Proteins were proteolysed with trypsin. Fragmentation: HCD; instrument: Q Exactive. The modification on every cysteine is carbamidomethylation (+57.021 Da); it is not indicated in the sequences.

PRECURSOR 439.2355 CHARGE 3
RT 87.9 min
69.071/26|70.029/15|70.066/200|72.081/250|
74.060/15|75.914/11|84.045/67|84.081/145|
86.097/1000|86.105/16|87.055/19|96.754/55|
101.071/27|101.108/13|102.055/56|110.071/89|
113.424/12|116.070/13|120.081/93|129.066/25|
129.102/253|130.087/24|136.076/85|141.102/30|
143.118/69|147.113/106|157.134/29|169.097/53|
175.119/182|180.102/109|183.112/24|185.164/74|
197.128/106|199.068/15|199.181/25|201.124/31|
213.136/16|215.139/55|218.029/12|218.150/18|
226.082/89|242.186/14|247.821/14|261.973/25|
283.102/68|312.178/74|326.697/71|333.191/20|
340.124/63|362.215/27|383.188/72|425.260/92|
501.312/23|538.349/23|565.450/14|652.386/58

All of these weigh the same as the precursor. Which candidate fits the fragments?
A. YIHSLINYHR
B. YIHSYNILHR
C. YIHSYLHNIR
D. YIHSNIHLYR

YIHSYNILHR, option B. Matched b and y ions: 2 for A, 7 for B, 3 for C and 1 for D.

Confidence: secure, 98%
Ions assigned:
86.10  immonium L/I
175.12  y1
425.26  y3
110.07  immonium H
136.08  immonium Y
312.18  y2
326.70  y5++
652.39  y5
538.35  y4
87.06  immonium N
213.14  y3++